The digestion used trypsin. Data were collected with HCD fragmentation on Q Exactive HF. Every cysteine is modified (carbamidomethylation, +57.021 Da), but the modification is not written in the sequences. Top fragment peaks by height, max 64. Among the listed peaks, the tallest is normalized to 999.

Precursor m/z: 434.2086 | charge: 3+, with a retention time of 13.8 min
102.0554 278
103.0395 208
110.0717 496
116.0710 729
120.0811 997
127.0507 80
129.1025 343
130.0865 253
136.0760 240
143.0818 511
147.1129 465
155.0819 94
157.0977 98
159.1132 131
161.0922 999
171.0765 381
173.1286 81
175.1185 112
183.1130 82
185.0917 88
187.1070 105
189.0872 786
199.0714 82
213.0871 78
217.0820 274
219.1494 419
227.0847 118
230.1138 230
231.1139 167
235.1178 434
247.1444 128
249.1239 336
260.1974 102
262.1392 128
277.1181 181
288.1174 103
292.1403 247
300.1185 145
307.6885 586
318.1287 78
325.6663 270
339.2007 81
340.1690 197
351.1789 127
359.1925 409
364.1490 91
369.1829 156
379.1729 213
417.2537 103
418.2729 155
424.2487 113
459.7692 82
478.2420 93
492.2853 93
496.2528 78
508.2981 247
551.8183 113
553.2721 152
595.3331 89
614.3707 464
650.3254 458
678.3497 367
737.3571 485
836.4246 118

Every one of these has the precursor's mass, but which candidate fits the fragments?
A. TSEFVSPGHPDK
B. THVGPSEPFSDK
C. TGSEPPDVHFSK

A, sequence TSEFVSPGHPDK.

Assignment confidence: 99%
Interpreted peaks: 147.1129 y1; 262.1392 y2; 359.1925 y3; 496.2528 y4; 553.2721 y5; 650.3254 y6; 325.6663 y6++; 737.3571 y7; 369.1829 y7++; 836.4246 y8; 189.0872 b2; 318.1287 b3; 129.1025 y1-H2O; 130.0865 y1-NH3; 478.2420 y4-H2O; 171.0765 b2-H2O; 300.1185 b3-H2O; 161.0922 a2; 155.0819 PG internal; 157.0977 SP-CO internal; 159.1132 VS-CO internal; 185.0917 SP internal; 187.1070 VS internal; 199.0714 SE-H2O internal; 213.0871 PD internal; 217.0820 SE internal; 219.1494 FV-CO internal; 235.1178 HP internal; 247.1444 FV internal; 249.1239 EF-CO internal; 277.1181 EF internal; 292.1403 PGH internal; 364.1490 SEF internal; 379.1729 SPGH internal; 102.0554 imm(E); 110.0717 imm(H); 120.0811 imm(F)